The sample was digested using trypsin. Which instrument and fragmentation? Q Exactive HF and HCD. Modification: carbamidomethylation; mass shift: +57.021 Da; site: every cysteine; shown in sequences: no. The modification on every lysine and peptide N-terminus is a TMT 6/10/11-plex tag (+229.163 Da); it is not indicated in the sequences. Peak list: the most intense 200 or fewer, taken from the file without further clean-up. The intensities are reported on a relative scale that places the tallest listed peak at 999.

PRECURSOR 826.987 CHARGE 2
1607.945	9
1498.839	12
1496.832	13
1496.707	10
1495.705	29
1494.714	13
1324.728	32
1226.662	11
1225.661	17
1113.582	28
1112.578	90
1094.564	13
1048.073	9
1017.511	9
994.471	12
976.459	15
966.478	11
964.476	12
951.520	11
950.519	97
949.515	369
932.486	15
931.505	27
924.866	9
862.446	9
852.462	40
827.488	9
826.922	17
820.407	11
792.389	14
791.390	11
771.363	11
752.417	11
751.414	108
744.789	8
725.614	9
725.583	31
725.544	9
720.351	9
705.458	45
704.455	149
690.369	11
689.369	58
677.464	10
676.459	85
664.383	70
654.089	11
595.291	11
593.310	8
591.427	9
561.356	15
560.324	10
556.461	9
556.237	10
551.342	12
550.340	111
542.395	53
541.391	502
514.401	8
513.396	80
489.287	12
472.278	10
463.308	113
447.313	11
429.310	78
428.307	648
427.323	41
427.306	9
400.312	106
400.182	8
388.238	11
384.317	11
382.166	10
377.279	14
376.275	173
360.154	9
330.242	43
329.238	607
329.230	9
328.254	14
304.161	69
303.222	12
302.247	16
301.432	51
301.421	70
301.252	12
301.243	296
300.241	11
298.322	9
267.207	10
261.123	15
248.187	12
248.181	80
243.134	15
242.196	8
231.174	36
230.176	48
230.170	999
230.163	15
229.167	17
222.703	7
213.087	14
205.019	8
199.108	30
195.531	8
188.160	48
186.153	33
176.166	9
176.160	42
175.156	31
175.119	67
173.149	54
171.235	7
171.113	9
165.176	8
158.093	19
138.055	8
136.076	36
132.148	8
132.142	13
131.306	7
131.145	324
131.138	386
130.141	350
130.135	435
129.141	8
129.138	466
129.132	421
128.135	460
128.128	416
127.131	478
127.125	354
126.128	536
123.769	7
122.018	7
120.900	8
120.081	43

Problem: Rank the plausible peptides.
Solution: VVLYPTSNSSK, very strong

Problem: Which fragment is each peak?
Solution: reporter ion = 126.128, reporter ion = 127.125, reporter ion = 127.131, reporter ion = 128.128, reporter ion = 128.135, reporter ion = 129.132, reporter ion = 129.138, reporter ion = 129.141, reporter ion = 130.135, reporter ion = 130.141, reporter ion = 131.138, reporter ion = 131.145, reporter ion iso1 = 132.142, reporter ion iso1 = 132.148, Imm-Y = 136.076, internal PT-CO = 171.113, internal PT = 199.108, whole tag = 230.170, whole tag iso1 = 231.174, internal YP = 261.123, a1 = 301.243, b1 = 329.238, b1 iso1 = 330.242, y1 = 376.275, y1 iso1 = 377.279, internal PTSN = 400.182, a2 = 400.312, b2 = 428.307, b2 iso1 = 429.310, y2 = 463.308, a3 = 513.396, a3 iso1 = 514.401, b3 = 541.391, b3 iso1 = 542.395, y3 = 550.340, y3 iso1 = 551.342, y4 = 664.383, a4 = 676.459, a4 iso1 = 677.464, b4 = 704.455, b4 iso1 = 705.458, y5 = 751.414, y5 iso1 = 752.417, y6 = 852.462, y7-H2O = 931.505, y7-NH3 = 932.486, y7 = 949.515, y7 iso1 = 950.519, y7 iso2 = 951.520, y8-H2O = 1094.564, y8 = 1112.578, y8 iso1 = 1113.582, y9 = 1225.661, y9 iso1 = 1226.662, y10 = 1324.728
Further peaks fit a co-eluting peptide: TGTAEMSSILEER [z=2] - y1 = 175.119, y2 = 304.161, b2 = 388.238, b3 = 489.287, b4 = 560.324, b5 = 689.369, b6 = 820.407, y8 = 964.476, b8 = 994.471